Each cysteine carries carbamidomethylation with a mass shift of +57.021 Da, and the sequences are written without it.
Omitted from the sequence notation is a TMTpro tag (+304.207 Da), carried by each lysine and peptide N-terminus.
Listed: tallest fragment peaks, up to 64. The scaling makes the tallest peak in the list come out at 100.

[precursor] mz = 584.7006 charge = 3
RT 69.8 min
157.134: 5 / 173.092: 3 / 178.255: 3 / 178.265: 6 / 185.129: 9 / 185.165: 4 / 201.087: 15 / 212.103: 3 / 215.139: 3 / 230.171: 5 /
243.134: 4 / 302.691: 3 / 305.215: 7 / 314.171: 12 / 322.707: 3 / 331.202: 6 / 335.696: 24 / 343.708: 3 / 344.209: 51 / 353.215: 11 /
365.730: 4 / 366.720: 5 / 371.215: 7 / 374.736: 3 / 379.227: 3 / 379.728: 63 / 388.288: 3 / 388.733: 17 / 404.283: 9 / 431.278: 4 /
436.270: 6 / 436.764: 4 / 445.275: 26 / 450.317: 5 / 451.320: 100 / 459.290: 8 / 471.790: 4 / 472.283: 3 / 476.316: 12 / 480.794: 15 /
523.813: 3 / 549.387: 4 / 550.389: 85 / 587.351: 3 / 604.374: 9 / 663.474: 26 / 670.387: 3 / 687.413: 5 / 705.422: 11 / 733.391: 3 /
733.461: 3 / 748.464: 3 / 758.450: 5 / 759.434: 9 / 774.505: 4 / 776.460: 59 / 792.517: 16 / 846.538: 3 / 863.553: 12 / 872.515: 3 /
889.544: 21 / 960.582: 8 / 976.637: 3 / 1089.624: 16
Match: ISRDLAELVK
Probability correct: 75%
Alternative assignments: n/a
Neutral mass: 1751.080 Da
Fragment matches: 157.134 is int LA-CO, 173.092 is int AE-CO, 185.129 is int LA, 201.087 is int AE, 215.139 is int EL-CO, 243.134 is int EL, 305.215 is whole tag, 314.171 is int LAE, 322.707 is b3-NH3++, 379.728 is b4-H2O++, 388.733 is b4++, 436.270 is b5-H2O++, 436.764 is b5-NH3++, 445.275 is b5++, 451.320 is y1, 471.790 is b6-H2O++, 472.283 is b6-NH3++, 480.794 is b6++, 550.389 is y2, 663.474 is y3, 748.464 is a4, 758.450 is b4-H2O, 759.434 is b4-NH3, 774.505 is y4-H2O, 776.460 is b4, 792.517 is y4, 863.553 is y5, 872.515 is b5-NH3, 889.544 is b5, 960.582 is b6, 976.637 is y6, 1089.624 is b7

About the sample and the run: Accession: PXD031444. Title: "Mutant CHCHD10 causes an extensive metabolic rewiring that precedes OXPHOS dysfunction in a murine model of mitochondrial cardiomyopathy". Sample source (organism): Mus musculus. Sample details: material: heart. The enzyme used for digestion was trypsin. Data were collected with HCD fragmentation on Orbitrap Fusion Lumos.